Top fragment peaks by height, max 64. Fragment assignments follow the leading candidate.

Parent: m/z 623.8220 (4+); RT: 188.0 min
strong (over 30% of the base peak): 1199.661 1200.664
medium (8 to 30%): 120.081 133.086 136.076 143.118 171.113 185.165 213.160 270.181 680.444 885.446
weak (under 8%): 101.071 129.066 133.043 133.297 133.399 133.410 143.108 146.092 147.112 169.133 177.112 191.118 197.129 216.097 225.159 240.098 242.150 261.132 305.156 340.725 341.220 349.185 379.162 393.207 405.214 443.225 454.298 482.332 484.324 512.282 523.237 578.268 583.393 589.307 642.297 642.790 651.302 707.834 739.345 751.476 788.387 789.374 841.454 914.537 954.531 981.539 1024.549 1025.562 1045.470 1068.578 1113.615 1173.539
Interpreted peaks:
m/z 147.11: y1
m/z 512.28: y4
m/z 788.39: y6
m/z 885.45: y7
m/z 443.23: y7++
m/z 1045.47: y8
m/z 523.24: y8++
m/z 1173.54: y9
m/z 651.30: y10++
m/z 707.83: y11++
m/z 789.37: y12++
m/z 171.11: b2
m/z 270.18: b3
m/z 482.33: b5
m/z 578.27: y9-H2O++
m/z 642.30: y10-H2O++
m/z 642.79: y10-NH3++
m/z 143.12: a2
m/z 379.16: internal SQY
m/z 405.21: internal QYL
m/z 101.07: Imm-Q
m/z 120.08: Imm-F
m/z 133.04: Imm-C(cam)
m/z 136.08: Imm-Y
Peptide matches:
* GLVLVAFSQYLQQC(+57.02)PFEEHVK	0.99
Calculated monoisotopic mass: 2491.2570 Da
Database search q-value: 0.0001
Measured neutral mass: 2491.259 Da
Order not fixed by the main ion series: G1-L2, L4-V5, A6-Q9, F16-E17, E18-V20

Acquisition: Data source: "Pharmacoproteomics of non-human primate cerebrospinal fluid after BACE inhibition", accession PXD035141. Sample from Macaca mulatta. Sample conditions: material: cerebrospinal fluid. Digest: trypsin. Peptides were fragmented with HCD and the spectra were recorded on Q Exactive.